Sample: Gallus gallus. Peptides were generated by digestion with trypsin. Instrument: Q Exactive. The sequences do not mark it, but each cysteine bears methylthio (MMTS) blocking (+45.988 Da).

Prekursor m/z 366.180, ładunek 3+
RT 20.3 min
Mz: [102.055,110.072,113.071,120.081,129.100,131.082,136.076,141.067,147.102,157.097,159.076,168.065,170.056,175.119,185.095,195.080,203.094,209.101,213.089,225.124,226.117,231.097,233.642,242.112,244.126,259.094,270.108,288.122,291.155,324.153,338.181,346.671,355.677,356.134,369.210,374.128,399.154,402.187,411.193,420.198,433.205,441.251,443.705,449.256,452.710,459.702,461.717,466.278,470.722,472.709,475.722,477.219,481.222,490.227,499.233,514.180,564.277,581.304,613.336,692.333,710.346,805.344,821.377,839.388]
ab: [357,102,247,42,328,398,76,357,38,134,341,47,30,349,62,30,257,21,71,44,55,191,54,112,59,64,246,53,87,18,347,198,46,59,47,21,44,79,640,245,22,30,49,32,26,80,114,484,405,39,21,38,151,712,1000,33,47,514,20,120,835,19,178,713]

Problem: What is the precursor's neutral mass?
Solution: In daltons, 1095.518, from (m/z − 1.00728) × 3.

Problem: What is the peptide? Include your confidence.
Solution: VGTEEDKYR
Confidence: secure

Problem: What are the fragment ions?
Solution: 102.055 [imm E] | 129.100 [a2] | 131.082 [int. GT-CO] | 136.076 [imm Y] | 141.067 [int. GT-H2O] | 157.097 [b2] | 159.076 [int. GT] | 175.119 [y1] | 213.089 [int. TE-H2O] | 231.097 [int. TE] | 233.642 [y3++] | 259.094 [int. EE] | 291.155 [y4++] | 338.181 [y2] | 346.671 [y5-H2O++] | 355.677 [y5++] | 411.193 [y6-H2O++] | 420.198 [y6++] | 452.710 [b8-H2O++] | 466.278 [y3] | 470.722 [y7++] | 490.227 [y8-H2O++] | 499.233 [y8++] | 564.277 [y4-NH3] | 581.304 [y4] | 692.333 [y5-H2O] | 710.346 [y5] | 821.377 [y6-H2O] | 839.388 [y6]

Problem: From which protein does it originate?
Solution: Fibrinogen gamma chain (O93568), residues 293 to 301; it is shared, with other genes numbering 1.